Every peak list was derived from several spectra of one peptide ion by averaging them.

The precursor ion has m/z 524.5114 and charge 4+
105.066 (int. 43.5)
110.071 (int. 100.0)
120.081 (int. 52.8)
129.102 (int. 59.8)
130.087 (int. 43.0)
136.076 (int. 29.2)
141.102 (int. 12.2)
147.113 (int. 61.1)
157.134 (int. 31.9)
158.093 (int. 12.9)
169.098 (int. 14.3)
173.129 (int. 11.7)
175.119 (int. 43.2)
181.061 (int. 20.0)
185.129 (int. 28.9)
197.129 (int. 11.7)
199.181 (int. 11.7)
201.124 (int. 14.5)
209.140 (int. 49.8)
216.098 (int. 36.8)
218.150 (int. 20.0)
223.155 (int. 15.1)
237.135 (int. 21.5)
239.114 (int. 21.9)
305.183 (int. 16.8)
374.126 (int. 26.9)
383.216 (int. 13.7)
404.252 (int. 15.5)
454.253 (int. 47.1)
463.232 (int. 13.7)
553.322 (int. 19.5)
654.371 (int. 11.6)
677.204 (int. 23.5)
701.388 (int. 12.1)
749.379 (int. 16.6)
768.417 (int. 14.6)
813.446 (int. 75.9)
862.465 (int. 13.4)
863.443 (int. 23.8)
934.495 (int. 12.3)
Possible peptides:
- SQLTHINAAGEAHM(ox)VDVSAK, probability 0.90
PTMs: oxidation on M14; Formula: C87H143N27O31S; Bond coverage: 5 of 19; Protein: Cyclic pyranopterin monophosphate synthase (moaC, P0A738); Position in protein: 2-21; Taxon: Escherichia coli
Explained peaks: immonium H 110.071 | y1-18 129.102 | y1-17 130.087 | y1 147.113 | y2-17 201.124 | b2 216.098 | y2 218.150 | y3 305.183 | y4 404.252 | y7-64 701.388

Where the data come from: Sample source (organism): Escherichia coli. The method of fragmentation was HCD.